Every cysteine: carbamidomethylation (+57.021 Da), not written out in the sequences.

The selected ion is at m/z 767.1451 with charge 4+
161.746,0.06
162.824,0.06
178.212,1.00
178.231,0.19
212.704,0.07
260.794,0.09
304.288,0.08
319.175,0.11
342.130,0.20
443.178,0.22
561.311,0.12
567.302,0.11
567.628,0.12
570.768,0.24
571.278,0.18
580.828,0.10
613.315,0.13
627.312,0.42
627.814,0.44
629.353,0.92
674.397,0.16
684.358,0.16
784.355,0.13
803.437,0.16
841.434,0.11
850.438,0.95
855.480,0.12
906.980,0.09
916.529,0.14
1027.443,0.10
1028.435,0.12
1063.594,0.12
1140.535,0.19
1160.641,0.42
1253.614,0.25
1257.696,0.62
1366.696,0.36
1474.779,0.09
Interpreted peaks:
- 319.18: y3
- 342.13: int(PED)
- 443.18: int(PEDT)
- 561.31: y4
- 567.30: y14^3+
- 570.77: b11^2+
- 580.83: y9^2+
- 627.31: b12^2+
- 627.81: b12^2+ isotope
- 629.35: y10^2+
- 674.40: y5
- 803.44: y6
- 841.43: y14-H2O^2+
- 850.44: y14^2+
- 906.98: y15^2+
- 916.53: y7
- 1027.44: b10
- 1063.59: y8
- 1140.54: b11
- 1160.64: y9
- 1253.61: b12
- 1257.70: y10
- 1366.70: b13
Peptide: GGDGPMCRPVILLPEDTPPFLELK[+114.0429]GSR 90%
Mods: a diglycine remnant of ubiquitin on K24
Chemical formula: C134H217N37O41S2
Precursor error: +1.3 ppm
Share of listed intensity explained: 72%
Backbone bonds with an ion: 12 of 26
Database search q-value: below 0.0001
Protein: DNA mismatch repair protein Msh6 (MSH6, P52701)
Neutral mass: 3064.551 Da
Residues the ladder does not order: G1-V10, P14-T17, G25-R27

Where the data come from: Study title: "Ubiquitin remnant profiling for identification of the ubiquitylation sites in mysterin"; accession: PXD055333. The biological source of the sample is Homo sapiens. Sample conditions: strain: HEK293T; material: cells; extract: K-ε-GG ubiquitin remnant peptide enrichment. The protein sample was treated with trypsin for digestion. Which instrument and fragmentation? Orbitrap Fusion Lumos and HCD.